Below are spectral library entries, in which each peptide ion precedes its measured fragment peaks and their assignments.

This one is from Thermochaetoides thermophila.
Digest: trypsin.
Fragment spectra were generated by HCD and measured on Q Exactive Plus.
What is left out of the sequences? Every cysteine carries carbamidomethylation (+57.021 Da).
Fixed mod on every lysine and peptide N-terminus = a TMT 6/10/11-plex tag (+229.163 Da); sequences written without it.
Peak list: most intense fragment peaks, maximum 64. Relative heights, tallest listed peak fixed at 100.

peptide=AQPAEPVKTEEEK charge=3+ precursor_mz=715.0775
-----
149.543;5%
149.549;7%
149.554;23%
149.561;10%
149.566;10%
149.571;6%
173.149;5%
173.469;12%
175.118;11%
230.170;41% [cleaved tag]
248.180;6%
273.212;8% [a(1)]
301.206;23% [b(1)]
376.274;10% [y(1)]
401.269;9% [a(2)]
429.264;45% [b(2)]
505.315;9% [y(2)]
515.297;5%
543.318;7%
559.320;6%
611.357;10% [y(6)++]
634.358;8% [y(3)]
640.392;11% [b(8)++]
665.585;8%
690.915;5% [b(9)++]
693.859;7%
698.401;6% [a(5)]
705.841;5%
706.848;6%
708.915;6%
709.076;9% [prec-H2O+++]
709.415;75% [y(8)++]
709.739;10%
726.398;28% [b(5)]
755.435;6% [b(10)++]
755.933;8% [b(10)++ 13C]
763.404;9% [y(4)]
773.938;6% [y(9)++]
793.904;5%
809.459;5% [y(10)++]
819.957;7% [b(11)++]
857.479;6%
857.983;78% [y(11)++]
864.449;18% [y(5)]
884.479;5% [b(12)++]
893.487;10%
913.004;6% [y(12)-H2O++]
913.504;15% [y(12)-NH3++]
914.480;5%
922.012;9% [y(12)++]
922.514;13% [b(7)]
957.529;18%
985.045;12%
986.044;13%
993.055;10%
993.550;69%
994.051;100%
1030.532;6%
1221.707;6% [y(6)]
1261.700;5%
1262.716;5%
1417.830;8% [y(8)]
1557.834;5%
1558.842;6%
-----
Conf.: 99%

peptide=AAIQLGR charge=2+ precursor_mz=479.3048
-----
101.071;6% [Q immonium]
110.071;7%
112.087;13% [R-NH3 immonium]
115.086;6%
116.070;7%
120.081;4%
158.092;31% [y(1)-NH3]
172.108;7%
173.092;3%
175.119;62% [y(1)]
186.153;4%
188.159;4%
215.113;29% [y(2)-NH3]
229.169;4%
230.170;47% [cleaved tag]
232.140;14% [y(2)]
242.150;7% [int IQ]
248.180;22%
273.212;15% [a(1)]
301.207;26% [b(1)]
303.177;18%
307.196;10%
313.186;5% [int AIQ]
319.511;12%
319.845;4%
328.197;17% [y(3)-NH3]
344.249;7% [a(2)]
345.224;8% [y(3)]
367.229;4%
372.244;49% [b(2)]
402.246;7%
444.301;5%
456.257;7% [y(4)-NH3]
457.335;9% [a(3)]
458.295;4%
470.301;9% [prec-H2O++]
470.797;7% [prec-NH3++]
473.283;10% [y(4)]
485.327;80% [b(3)]
492.783;5%
502.354;12%
516.289;7%
521.309;4%
535.305;11%
585.391;10% [a(4)]
586.363;11% [y(5)]
591.848;5%
612.385;3%
613.386;98% [b(4)]
635.365;5%
657.404;32% [y(6)]
663.875;8%
681.449;5%
698.476;5% [a(5)]
726.471;24% [b(5)]
728.441;29%
782.449;4%
783.500;17%
784.489;7%
785.462;8%
799.479;30%
800.478;100%
802.487;86%
803.487;88%
-----
Conf.: 99%

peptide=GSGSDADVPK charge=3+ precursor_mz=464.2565
-----
110.071;11%
120.080;1%
133.060;1%
136.075;1%
143.117;2%
156.076;1%
167.055;3%
173.465;9%
173.474;2%
175.119;5%
187.071;4% [int DA]
187.107;3%
223.063;4%
225.042;1%
230.170;17% [cleaved tag]
231.133;4%
236.666;1%
237.167;32% [y(2)++]
248.180;9%
259.128;1%
287.191;2% [b(1)]
302.098;1% [int DAD]
303.176;1%
308.150;2%
310.169;1%
316.199;1%
330.269;2%
352.674;2%
359.027;6%
361.025;22%
365.237;1%
374.223;2% [b(2)]
375.272;1%
376.275;32% [y(1)]
413.722;2%
429.089;4%
431.086;9%
431.244;3% [b(3)]
457.584;2%
471.311;1%
472.326;4%
473.286;1%
473.298;2%
473.327;100% [y(2)]
489.359;1%
500.266;3% [b(4)-H2O]
505.314;1%
513.332;1%
518.276;5% [b(4)]
555.299;2%
561.317;2%
615.293;1% [b(5)-H2O]
619.323;2%
632.303;1%
633.303;36% [b(5)]
668.381;5%
674.440;1%
704.339;9% [b(6)]
721.368;1%
747.382;3%
801.358;2% [b(7)-H2O]
818.365;3%
819.367;99% [b(7)]
918.434;3% [b(8)]
-----
Conf.: 99%

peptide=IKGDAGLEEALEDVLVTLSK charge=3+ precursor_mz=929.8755
-----
100.054;2%
100.110;2%
100.114;2%
173.462;8%
173.472;7%
230.169;7% [cleaved tag]
248.180;2%
343.253;2% [b(1)]
376.274;9% [y(1)]
396.848;2%
396.876;2%
436.284;2%
436.783;10% [b(4)++]
457.228;2% [int LEDV]
463.307;24% [y(2)]
557.354;5% [b(7)++]
576.390;15% [y(3)]
621.874;10% [b(8)++]
672.401;4%
677.438;45% [y(4)]
686.396;27% [b(9)++]
707.916;2%
721.416;3%
721.914;45% [b(10)++]
764.454;2%
769.450;2% [b(11)-H2O++]
775.508;2%
776.506;33% [y(5)]
777.960;2%
778.454;21% [b(11)++]
828.980;2%
842.476;2%
842.978;18% [b(12)++]
872.557;6% [b(4)]
889.590;26% [y(6)]
891.485;5% [b(13)-H2O++]
899.984;6%
900.491;100% [b(13)++]
911.677;2%
936.025;4%
936.529;7%
941.019;2% [b(14)-H2O++]
941.515;2% [b(14)-NH3++]
949.521;3%
950.025;34% [b(14)++]
988.658;7% [y(7)]
992.567;2%
1005.599;2%
1006.569;17% [b(15)++]
1056.100;3% [b(16)++]
1056.607;5% [b(16)++ 13C]
1097.619;3% [b(17)-H2O++]
1098.121;4% [b(17)-NH3++]
1103.684;8% [y(8)]
1113.699;4% [b(7)]
1232.725;8% [y(9)]
1242.738;2% [b(8)]
1315.749;2%
1316.757;3%
1345.802;3% [y(10)]
1371.778;3% [b(9)]
1442.822;4% [b(10)]
1882.634;2%
1931.419;3%
-----
Conf.: 90%